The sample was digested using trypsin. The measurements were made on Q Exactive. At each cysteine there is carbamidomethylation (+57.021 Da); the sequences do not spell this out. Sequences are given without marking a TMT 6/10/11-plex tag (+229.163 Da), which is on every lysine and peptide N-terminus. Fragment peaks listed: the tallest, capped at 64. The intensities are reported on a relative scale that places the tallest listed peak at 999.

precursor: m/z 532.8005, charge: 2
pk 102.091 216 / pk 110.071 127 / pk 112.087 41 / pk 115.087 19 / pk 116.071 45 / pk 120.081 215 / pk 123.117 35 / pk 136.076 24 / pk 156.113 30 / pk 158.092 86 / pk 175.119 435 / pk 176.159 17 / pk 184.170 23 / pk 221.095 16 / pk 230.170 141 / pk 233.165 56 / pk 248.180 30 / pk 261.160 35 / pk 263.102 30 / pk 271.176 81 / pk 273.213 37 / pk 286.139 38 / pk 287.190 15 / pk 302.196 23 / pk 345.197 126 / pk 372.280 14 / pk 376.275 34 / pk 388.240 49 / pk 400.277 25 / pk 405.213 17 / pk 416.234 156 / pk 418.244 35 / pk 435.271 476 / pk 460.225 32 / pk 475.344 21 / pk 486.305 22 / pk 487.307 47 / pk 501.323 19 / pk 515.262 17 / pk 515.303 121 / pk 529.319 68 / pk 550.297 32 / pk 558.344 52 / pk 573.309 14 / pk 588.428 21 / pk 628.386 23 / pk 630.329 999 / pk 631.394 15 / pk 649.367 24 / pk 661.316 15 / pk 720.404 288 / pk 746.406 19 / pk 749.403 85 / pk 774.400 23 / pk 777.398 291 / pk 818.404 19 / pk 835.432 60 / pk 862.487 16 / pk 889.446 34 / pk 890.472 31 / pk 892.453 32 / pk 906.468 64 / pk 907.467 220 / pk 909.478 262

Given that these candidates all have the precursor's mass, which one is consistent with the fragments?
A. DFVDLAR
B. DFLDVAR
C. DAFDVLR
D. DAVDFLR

Answer: D
Matching the b and y ions to the spectrum gives 4 for A, 4 for B, 7 for C and 10 for D.

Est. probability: 99%
Fragment matches: 175.12 (y1 +R) | 435.27 (y3 +FL) | 550.30 (y4 +D) | 649.37 (y5 +V) | 720.40 (y6 +A) | 345.20 (b1 +D) | 416.23 (b2 +A) | 515.30 (b3 +V) | 630.33 (b4 +D) | 777.40 (b5 +F) | 158.09 (y1-NH3) | 271.18 (y2-NH3) | 418.24 (y3-NH3) | 388.24 (a2) | 487.31 (a3) | 749.40 (a5) | 233.17 (internal FL-CO) | 261.16 (internal FL) | 263.10 (internal DF) | 286.14 (internal AVD) | 112.09 (imm R-NH3) | 120.08 (imm F) | 230.17 (intact tag)